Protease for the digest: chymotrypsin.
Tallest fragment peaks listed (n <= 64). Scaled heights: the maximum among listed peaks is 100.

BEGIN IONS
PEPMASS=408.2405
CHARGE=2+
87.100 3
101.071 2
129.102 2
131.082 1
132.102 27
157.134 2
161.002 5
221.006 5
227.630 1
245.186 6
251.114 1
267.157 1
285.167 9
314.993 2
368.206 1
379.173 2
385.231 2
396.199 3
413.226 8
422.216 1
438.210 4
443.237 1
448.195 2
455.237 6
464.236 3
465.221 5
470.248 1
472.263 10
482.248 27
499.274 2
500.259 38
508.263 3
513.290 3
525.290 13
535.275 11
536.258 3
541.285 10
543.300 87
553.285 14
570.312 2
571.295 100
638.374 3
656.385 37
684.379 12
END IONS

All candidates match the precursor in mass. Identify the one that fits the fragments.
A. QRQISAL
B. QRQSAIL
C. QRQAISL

Answer: B
Matching the b and y ions to the spectrum gives 4 for A, 7 for B and 4 for C.

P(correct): 99%
Annotation: a1 = 101.071; y1 = 132.102; y2 = 245.186; b2-H2O = 267.157; b2 = 285.167; a3 = 385.231; b3-NH3 = 396.199; b3 = 413.226; int. RQSA = 443.237; a4 = 472.263; b4-H2O = 482.248; b4 = 500.259; a5 = 543.300; b5-H2O = 553.285; b5 = 571.295; a6 = 656.385; b6 = 684.379